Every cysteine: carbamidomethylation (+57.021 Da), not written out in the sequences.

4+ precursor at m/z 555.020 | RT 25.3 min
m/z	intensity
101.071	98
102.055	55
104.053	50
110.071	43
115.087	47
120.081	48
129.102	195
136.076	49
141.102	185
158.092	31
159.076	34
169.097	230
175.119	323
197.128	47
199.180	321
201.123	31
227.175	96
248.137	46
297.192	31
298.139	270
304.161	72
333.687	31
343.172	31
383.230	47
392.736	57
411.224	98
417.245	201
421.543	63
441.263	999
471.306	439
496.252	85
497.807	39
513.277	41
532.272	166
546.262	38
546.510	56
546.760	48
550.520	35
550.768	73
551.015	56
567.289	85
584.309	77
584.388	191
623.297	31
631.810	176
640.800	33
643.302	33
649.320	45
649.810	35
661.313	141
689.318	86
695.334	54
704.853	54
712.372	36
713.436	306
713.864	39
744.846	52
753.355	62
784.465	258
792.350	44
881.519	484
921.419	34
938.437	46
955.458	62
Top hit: QLRDAQQDARDKMEDIER [near certain, 99%]
Mods: none | Formula: C88H149N31O34S | Monoisotopic mass: 2216.0604 Da | Protein's organism: Homo sapiens | Order not fixed by the main ion series: Q1-D4, A9-D11
Fragment matches: 101.071 a_1, 102.055 immonium E, 104.053 immonium M, 158.092 y_1-NH3, 175.119 y_1, 248.137 b_4-H2O++, 304.161 y_2, 343.172 int RDA, 417.245 y_3, 421.543 y_10+++, 496.252 b_4-NH3, 513.277 b_4, 532.272 y_4, 550.520 prec-H2O++++, 550.768 prec-NH3++++, 551.015 prec-NH3++++ isotope, 567.289 b_5-NH3, 584.309 b_5, 623.297 y_10-NH3++, 631.810 y_10++, 640.800 b_11-NH3++, 643.302 y_5-H2O, 649.320 b_11++, 661.313 y_5, 689.318 y_11++, 704.853 b_12-NH3++, 712.372 b_6, 744.846 y_12-NH3++, 753.355 y_12++, 792.350 y_6, 938.437 b_8-NH3, 955.458 b_8

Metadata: The sample under study is from Homo sapiens. The sample was digested using trypsin. Note that fragmentation was by HCD.